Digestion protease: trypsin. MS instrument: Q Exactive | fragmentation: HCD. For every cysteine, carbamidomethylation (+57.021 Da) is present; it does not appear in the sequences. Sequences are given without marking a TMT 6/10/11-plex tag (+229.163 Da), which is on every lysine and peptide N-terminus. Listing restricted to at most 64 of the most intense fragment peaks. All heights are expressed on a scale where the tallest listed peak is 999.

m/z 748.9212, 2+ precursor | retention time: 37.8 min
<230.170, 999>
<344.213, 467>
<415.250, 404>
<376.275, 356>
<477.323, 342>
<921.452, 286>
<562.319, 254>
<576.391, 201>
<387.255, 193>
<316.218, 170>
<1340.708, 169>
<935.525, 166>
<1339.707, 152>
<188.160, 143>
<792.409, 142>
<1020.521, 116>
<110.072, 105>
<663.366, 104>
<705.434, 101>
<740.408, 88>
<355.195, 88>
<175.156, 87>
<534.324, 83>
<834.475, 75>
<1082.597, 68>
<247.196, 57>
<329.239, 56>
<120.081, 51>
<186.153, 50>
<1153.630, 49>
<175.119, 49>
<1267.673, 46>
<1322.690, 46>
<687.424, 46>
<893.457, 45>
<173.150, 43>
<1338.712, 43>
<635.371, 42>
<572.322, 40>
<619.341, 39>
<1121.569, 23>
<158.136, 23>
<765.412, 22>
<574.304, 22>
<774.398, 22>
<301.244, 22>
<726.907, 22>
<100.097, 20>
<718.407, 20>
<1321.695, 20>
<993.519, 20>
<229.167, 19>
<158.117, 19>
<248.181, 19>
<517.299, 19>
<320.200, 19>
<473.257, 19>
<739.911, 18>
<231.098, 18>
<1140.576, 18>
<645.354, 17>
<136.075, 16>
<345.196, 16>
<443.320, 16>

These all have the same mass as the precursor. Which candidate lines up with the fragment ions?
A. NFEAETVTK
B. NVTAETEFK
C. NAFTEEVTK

C, i.e. NAFTEEVTK. Matches among the b and y ions: 8 for A, 4 for B and 16 for C.

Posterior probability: 0.99
Ions assigned: 376.275: y1+ | 477.323: y2+ | 576.391: y3+ | 705.434: y4+ | 834.475: y5+ | 935.525: y6+ | 1082.597: y7+ | 1153.630: y8+ | 344.213: b1+ | 415.250: b2+ | 562.319: b3+ | 663.366: b4+ | 792.409: b5+ | 921.452: b6+ | 1020.521: b7+ | 1121.569: b8+ | 687.424: y4-H2O+ | 645.354: b4-H2O+ | 774.398: b5-H2O+ | 316.218: a1+ | 387.255: a2+ | 534.324: a3+ | 635.371: a4+ | 893.457: a6+ | 739.911: precursor-H2O++ | 740.408: precursor-NH3++ | 231.098: internal-TE | 120.081: imm F | 230.170: intact tag